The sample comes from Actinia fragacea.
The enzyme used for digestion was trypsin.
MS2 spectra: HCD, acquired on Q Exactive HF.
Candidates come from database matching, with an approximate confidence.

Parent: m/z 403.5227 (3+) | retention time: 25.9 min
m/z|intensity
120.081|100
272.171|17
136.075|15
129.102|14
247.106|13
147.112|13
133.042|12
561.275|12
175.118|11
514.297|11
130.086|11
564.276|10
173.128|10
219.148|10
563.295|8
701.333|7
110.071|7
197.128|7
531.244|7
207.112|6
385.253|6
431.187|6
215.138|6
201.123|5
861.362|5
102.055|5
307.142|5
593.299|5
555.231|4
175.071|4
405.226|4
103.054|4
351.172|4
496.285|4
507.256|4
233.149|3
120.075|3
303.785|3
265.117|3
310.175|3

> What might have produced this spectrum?
FSLC(+57.02)HGSLC(+57.02)K (99%)

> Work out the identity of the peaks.
- 120.081: Imm-F
- 129.102: y1-H2O
- 147.112: y1
- 133.042: Imm-C(cam)
- 130.086: y1-NH3
- 564.276: y5
- 173.128: int SL-CO
- 701.333: y6
- 110.071: Imm-H
- 531.244: y9^2+
- 207.112: a2
- 431.187: y7^2+
- 201.123: int SL
- 861.362: y7
- 307.142: y2
- 351.172: y6^2+
- 507.256: y4

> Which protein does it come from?
Uncharacterized protein LOC116299336 (LOC116299336, A0A6P8I9C2, Actinia tenebrosa), residues 1023 to 1032.

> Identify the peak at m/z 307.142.
The m/z 307.142 peak is y2, meaning the last 2 residues (CK), charge 1+.